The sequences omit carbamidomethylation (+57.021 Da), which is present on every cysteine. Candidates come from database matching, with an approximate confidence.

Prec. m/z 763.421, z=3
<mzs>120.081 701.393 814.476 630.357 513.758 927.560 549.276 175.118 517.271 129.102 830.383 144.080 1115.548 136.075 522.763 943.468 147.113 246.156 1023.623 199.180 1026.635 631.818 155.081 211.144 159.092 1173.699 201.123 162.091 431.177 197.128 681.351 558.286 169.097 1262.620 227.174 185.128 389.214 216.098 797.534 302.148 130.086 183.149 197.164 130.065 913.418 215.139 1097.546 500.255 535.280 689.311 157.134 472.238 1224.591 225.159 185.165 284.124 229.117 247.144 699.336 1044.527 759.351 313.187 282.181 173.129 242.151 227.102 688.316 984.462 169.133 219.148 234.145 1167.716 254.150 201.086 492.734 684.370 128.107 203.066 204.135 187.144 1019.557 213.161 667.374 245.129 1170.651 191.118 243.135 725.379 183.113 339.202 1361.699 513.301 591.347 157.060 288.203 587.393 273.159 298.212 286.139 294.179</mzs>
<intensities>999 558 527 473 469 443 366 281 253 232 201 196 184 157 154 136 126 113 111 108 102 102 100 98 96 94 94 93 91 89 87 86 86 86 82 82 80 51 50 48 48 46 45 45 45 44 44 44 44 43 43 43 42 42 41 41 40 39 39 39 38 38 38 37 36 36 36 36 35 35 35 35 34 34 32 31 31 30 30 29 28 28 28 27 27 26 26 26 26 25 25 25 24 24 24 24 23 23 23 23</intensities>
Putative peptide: not identified
Precursor neutral mass: 2287.241 Da

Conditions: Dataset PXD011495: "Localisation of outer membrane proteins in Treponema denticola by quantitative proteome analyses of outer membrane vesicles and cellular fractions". This one is from Treponema denticola ATCC 35405. Conditions of this sample: strain: ATCC 35405. Protease for the digest: trypsin. These spectra were measured on Q Exactive.